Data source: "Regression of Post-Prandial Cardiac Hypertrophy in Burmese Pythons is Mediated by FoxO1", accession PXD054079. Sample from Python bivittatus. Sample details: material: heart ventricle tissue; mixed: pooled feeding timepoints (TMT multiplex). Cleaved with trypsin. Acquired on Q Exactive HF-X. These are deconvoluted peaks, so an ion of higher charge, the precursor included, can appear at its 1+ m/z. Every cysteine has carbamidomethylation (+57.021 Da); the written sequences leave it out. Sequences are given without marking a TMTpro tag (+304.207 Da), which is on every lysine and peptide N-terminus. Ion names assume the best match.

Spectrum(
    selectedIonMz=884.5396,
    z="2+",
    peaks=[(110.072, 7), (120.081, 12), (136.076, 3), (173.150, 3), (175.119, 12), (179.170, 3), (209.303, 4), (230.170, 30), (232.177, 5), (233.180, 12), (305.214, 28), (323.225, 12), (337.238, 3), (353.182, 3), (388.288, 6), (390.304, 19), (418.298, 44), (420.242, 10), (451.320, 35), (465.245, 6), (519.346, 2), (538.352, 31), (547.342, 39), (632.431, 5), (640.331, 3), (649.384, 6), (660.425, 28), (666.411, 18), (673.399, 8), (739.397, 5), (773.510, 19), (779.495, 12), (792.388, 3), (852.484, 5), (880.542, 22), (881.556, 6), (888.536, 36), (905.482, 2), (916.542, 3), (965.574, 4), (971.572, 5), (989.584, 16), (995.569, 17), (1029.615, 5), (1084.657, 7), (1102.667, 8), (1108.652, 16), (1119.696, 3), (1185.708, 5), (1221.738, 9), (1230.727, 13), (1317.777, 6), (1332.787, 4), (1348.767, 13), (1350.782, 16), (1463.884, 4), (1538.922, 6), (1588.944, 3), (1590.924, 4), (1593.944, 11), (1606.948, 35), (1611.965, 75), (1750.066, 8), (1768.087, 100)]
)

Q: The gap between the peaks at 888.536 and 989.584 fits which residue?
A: A difference of 101.048 is observed; it matches threonine (T), residue mass 101.048.

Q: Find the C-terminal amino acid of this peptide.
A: It is lysine (K).

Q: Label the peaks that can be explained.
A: 451.320 -> y1 +K | 538.352 -> y2 +S | 666.411 -> y3 +Q | 779.495 -> y4 +L | 880.542 -> y5 +T | 995.569 -> y6 +D | 1108.652 -> y7 +L | 1221.738 -> y8 +I | 1350.782 -> y9 +E | 418.298 -> b1 +I | 547.342 -> b2 +E | 660.425 -> b3 +I | 773.510 -> b4 +L | 888.536 -> b5 +D | 989.584 -> b6 +T | 1102.667 -> b7 +L | 1230.727 -> b8 +Q | 649.384 -> y3-NH3 | 971.572 -> b6-H2O | 1084.657 -> b7-H2O | 390.304 -> a1 | 519.346 -> a2 | 632.431 -> a3 | 305.214 -> intact tag

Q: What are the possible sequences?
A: IEILDTLQSK
Estimated probability: 0.99

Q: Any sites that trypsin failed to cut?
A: None.

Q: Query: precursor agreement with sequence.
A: That is an error of +0.4 ppm, since the calculated m/z is 884.5392.

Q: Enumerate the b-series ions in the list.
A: b1, b2, b3, b4, b5, b6, b7 and b8.